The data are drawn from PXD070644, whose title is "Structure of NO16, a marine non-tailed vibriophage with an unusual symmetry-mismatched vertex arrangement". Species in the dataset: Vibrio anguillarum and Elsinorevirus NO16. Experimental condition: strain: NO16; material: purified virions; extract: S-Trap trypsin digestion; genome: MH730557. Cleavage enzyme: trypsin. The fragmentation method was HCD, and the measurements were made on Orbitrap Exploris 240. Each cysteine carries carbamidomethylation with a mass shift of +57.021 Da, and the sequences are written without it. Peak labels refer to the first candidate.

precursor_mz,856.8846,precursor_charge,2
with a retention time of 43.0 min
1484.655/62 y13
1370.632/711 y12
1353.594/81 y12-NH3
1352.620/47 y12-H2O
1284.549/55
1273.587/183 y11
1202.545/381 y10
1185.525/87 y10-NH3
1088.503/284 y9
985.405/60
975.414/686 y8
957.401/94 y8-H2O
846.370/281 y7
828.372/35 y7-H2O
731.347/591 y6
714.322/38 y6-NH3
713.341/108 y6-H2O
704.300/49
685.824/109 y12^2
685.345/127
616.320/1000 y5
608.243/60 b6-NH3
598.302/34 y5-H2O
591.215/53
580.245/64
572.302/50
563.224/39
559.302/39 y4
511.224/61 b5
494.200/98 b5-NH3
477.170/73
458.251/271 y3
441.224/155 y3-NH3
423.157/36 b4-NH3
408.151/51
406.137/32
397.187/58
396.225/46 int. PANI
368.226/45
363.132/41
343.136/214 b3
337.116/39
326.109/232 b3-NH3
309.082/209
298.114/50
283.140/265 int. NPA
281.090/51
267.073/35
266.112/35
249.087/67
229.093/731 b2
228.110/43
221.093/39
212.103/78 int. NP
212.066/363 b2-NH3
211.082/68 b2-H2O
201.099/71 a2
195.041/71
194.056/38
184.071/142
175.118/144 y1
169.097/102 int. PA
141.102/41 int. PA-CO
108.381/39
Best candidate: NNNPANIEDN[Deamidated]GTPWR
Confidence: 99%
Modifications: deamidation on N10 | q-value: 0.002 | From protein: Structural protein (EAY07_15815, A0AAW4AQF6) | Position in protein: 7-21 | Taxon: Vibrio anguillarum | Observed mass: 1711.755 Da | Order not fixed by the main ion series: P13-W14